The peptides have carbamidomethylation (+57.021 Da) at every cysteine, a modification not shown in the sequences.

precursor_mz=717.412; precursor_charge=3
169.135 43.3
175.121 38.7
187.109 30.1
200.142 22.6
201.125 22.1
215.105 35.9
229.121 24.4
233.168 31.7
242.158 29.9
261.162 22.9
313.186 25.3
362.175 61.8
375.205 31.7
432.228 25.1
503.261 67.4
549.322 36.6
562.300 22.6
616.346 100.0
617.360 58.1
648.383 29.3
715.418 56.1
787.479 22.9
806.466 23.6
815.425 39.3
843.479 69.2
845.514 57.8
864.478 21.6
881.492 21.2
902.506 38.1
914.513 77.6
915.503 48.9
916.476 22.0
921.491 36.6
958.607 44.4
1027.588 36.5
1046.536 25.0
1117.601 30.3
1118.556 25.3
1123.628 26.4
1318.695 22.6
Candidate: LQLNGNLQLELAQVLAQER 99%
Mods: none
Molecular formula: C93H160N28O30
Bonds covered: 9 of 18
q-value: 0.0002
Precursor neutral mass: 2149.214 Da
Order taken from the database: L1-Q8, L9-E10, Q17-E18
Peak identities: y1 at 175.121; y3 at 432.228; y4 at 503.261; y5 at 616.346; y6 at 715.418; y7 at 843.479; b8 at 881.492; y8 at 914.513; y9 at 1027.588; b10 at 1123.628

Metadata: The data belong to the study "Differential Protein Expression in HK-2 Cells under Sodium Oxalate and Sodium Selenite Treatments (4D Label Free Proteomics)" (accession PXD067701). The sample was obtained from Homo sapiens. The sample: strain: HK-2; material: cells. Digestion enzyme: trypsin. Mass spectrometer Q Exactive, fragmentation HCD.